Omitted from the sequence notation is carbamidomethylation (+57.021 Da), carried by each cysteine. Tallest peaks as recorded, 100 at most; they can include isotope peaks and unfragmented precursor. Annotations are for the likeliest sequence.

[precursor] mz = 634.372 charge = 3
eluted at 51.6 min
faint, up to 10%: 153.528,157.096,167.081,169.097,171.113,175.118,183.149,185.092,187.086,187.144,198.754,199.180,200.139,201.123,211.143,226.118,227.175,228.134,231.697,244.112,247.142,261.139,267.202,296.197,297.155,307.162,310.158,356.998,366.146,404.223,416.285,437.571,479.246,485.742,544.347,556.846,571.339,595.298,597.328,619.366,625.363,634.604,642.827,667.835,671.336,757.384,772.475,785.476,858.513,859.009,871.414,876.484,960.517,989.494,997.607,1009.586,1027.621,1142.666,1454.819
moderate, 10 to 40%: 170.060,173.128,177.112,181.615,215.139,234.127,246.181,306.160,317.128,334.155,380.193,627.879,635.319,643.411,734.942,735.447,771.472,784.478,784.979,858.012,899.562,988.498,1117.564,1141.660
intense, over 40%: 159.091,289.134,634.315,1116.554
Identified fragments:
* 246.181 = y2 +VK
* 173.128 = y3++ +V
* 416.285 = y4 +A
* 544.347 = y5 +Q
* 643.411 = y6 +V
* 771.472 = y7 +Q
* 899.562 = y8 +K
* 1027.621 = y9 +Q
* 1141.660 = y10 +N
* 571.339 = y10++
* 627.879 = y11++ +L
* 734.942 = y13++ +TI
* 784.478 = y14++ +V
* 858.012 = y15++ +F
* 334.155 = b2 +WF
* 619.366 = y11-NH3++
* 306.160 = a2
* 159.091 = imm W
* 307.162 = a2 13C
* 735.447 = y13++ 13C
* 772.475 = y7 13C
* 784.979 = y14++ 13C
* 785.476 = y14++ 13C2
* 858.513 = y15++ 13C
* 859.009 = y15++ 13C2
* 1142.666 = y10 13C
Candidate sequences:
1. WFVTILNQKQVQAVVK, probability 99%
Modified residues: none | Cleavages seen: 13 of 15 | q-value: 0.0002 | Protein match: Elongation factor 1-gamma (eEF1gamma, Q9NJH0) | Location: 186-201 | Protein's organism: Drosophila melanogaster | Stretches of unproven order: T4-I5, V15-K16

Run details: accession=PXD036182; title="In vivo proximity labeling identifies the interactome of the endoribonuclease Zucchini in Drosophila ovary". This sample is of Drosophila melanogaster origin. The peptides come from proteins digested with trypsin. Note that the data were acquired on Orbitrap Eclipse with HCD fragmentation.